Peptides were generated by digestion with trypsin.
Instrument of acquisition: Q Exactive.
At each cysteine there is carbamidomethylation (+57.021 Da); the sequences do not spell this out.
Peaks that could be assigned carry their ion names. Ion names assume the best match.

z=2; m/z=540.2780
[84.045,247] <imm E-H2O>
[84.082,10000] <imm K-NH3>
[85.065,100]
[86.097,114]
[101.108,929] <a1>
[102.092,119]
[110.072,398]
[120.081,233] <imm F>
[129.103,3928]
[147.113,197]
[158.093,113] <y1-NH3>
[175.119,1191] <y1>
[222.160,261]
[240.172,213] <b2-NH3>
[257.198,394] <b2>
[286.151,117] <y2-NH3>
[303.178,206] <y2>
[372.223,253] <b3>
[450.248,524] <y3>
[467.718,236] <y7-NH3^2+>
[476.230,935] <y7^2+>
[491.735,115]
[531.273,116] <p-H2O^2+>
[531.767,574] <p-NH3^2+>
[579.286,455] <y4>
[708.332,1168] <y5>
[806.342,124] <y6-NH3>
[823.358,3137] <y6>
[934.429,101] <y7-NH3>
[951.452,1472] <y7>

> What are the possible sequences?
KKDEEFQR
Confidence: high, 99%